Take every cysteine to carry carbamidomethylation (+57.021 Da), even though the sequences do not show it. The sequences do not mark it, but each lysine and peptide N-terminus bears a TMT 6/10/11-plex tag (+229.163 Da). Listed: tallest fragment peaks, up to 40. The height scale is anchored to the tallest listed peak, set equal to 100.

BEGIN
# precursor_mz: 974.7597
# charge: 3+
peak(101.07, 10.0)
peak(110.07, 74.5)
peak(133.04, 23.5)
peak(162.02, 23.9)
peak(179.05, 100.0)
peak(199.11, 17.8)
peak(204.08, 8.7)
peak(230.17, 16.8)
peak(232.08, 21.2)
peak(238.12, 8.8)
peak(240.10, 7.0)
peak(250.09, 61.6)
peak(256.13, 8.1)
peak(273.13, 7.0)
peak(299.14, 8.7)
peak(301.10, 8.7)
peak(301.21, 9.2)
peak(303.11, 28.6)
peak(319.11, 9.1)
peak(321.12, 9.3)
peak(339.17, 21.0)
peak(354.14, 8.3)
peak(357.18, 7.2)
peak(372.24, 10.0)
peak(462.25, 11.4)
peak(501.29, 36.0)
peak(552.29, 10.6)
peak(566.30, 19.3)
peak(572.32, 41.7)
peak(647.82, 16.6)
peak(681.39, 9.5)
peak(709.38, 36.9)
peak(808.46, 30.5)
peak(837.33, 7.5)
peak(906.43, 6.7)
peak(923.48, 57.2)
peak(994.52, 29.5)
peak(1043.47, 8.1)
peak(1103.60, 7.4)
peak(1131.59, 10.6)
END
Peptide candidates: {"AAEAHVDAHYYEQNEQPTGTCAAC": "secure, 99%"}
Modified residues: only the fixed ones
Matched intensity: 87%
Bonds covered: 14 of 23
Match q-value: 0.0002
Protein's organism: Homo sapiens
Peptide ends: one end was not made by the enzyme
Ions assigned: 179.05 = y1, 110.07 = imm(H), 250.09 = y2, 923.48 = b7, 572.32 = b4, 709.38 = b5, 501.29 = b3, 808.46 = b6, 994.52 = b8, 303.11 = y3-H2O, 133.04 = imm(C(cam)), 232.08 = y2-H2O, 566.30 = b9++, 199.11 = internal-PT, 230.17 = tag ion, 647.82 = b10++, 462.25 = b7++, 1131.59 = b9, 372.24 = b2, 101.07 = imm(Q), 681.39 = a5, 321.12 = y3, 301.21 = b1, 319.11 = internal-GTC, 238.12 = internal-PTG-H2O, 301.10 = internal-GTC-H2O, 256.13 = internal-PTG, 1043.47 = b16++, 837.33 = y8, 357.18 = internal-PTGT

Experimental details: The sample comes from Homo sapiens. Digested with trypsin.